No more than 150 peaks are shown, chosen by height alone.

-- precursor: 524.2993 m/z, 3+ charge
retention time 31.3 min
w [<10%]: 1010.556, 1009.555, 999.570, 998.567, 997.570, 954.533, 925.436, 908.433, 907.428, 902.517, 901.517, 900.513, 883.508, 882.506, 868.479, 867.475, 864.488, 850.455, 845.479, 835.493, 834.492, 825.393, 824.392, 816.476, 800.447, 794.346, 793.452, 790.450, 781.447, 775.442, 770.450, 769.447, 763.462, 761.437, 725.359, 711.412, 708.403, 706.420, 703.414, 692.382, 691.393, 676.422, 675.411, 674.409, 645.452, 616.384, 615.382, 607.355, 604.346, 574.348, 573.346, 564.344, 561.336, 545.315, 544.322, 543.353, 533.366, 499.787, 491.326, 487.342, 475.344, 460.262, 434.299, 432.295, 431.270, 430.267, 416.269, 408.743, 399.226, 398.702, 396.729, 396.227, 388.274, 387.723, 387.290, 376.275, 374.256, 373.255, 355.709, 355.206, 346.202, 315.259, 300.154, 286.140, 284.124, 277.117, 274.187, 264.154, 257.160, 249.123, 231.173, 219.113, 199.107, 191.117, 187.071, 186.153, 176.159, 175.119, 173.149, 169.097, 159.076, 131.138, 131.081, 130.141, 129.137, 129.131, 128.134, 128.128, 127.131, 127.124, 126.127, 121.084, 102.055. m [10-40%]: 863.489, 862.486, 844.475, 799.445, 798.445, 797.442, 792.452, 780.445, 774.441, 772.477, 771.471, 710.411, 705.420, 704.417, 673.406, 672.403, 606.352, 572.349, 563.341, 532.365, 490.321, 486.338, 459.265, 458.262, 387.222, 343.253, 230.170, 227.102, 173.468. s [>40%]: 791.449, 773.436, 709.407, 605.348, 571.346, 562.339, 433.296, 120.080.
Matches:
1) (tmt)-IFDVSAFE(cam)K(tmt) (0.90)
Mods: a TMT 6/10/11-plex tag on the N-terminus, carbamidomethylation on E8 and a TMT 6/10/11-plex tag on K9 | Monoisotopic mass: 1569.8808 Da | Error: -3.0 ppm | Explained intensity: 56% | Backbone bonds with an ion: 8 of 8 | Protein match: 60S ribosomal protein L22-like protein (CTHT_0052850, G0SDS8) | Protein positions: 33-41 | Taxon: Chaetomium thermophilum | Precursor neutral mass: 1569.876 Da | Order not shown by the fragments: none
Annotation:
  605.348 b3
  562.339 y2
  120.080 imm(F)
  709.407 y3
  773.436 b5-H2O
  791.449 b5
  704.417 b4
  862.486 b6
  606.352 b3 iso1
  230.170 tag ion
  774.441 b5-H2O iso1
  563.341 y2 iso1
  780.445 y4
  710.411 y3 iso1
  792.452 b5 iso1
  863.489 b6 iso1
  844.475 b6-H2O
  705.420 b4 iso1
  490.321 b2
  343.253 b1
  127.131 reporter ion
  127.124 reporter ion
  191.117 int AF-CO
  376.275 y1
  126.127 reporter ion
  867.475 y5
  130.141 reporter ion
  131.138 reporter ion
  834.492 a6
  129.131 reporter ion
  128.134 reporter ion
  129.137 reporter ion
  128.128 reporter ion
  781.447 y4 iso1
  692.382 y3-NH3
  355.206 y3++
  121.084 imm(F) iso1
  845.479 b6-H2O iso1
  131.081 int SA-CO
  676.422 a4
  159.076 int SA
  545.315 y2-NH3
  315.259 a1
  219.113 int AF
  607.355 b3 iso2
  775.442 b5-H2O iso2
  491.326 b2 iso1
  835.493 a6 iso1
  691.393 y3-H2O
  793.452 b5 iso2
  711.412 y3 iso2
  346.202 y3-H2O++
  864.488 b6 iso2
  1010.556 b7 iso1
  868.479 y5 iso1
  231.173 tag ion iso1
  850.455 y5-NH3
  706.420 b4 iso2
  1009.555 b7
  355.709 y3++ iso1
  564.344 y2 iso2

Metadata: The sample was sourced from Thermochaetoides thermophila. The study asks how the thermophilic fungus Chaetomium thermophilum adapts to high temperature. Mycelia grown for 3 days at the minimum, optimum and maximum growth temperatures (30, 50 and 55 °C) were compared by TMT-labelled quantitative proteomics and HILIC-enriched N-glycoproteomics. The sample: strain: CGMCC 3.17990; material: mycelium; medium: CCM medium; time: 3 days growth; temperature: 30, 50 and 55 °C mixed in one TMT set; fraction: 8. Digested with trypsin. Run on Q Exactive Plus, fragmented with HCD.